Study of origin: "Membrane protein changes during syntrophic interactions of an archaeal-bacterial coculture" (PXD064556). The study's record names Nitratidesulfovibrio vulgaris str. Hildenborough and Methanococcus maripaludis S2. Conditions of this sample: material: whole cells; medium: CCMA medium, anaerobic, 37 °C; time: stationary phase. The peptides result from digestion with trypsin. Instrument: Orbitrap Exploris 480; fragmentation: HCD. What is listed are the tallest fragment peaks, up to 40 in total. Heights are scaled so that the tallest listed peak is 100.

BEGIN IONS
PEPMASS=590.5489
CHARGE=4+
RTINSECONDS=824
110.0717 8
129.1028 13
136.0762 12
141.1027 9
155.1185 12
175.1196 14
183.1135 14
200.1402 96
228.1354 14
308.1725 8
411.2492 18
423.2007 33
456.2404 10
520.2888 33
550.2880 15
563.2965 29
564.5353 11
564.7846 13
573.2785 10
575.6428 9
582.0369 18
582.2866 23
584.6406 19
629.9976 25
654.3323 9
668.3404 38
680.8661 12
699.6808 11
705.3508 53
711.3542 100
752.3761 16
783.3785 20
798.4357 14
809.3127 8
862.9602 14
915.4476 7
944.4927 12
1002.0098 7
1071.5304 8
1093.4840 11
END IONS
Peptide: NIEDYETARIDKKEQDHVR (high)
Modifications: none
Precursor error: +4.3 ppm
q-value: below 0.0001
Organism: Nitratidesulfovibrio vulgaris
Precursor neutral mass: 2358.166 Da
Order taken from the database: N1-I2, T7-D11, Q15-D16, H17-V18
Labelled peaks: y17+++ 711.3542; a2 200.1402; y16+++ 668.3404; y8++ 520.2888; y15+++ 629.9976; y6 783.3785; y3 411.2492; y13++ 798.4357; y1 175.1196; b2 228.1354; y14++ 862.9602; imm(Y) 136.0762; y15++ 944.4927; y7++ 456.2404; y5 654.3323; y14+++ 575.6428; imm(H) 110.0717; y16++ 1002.0098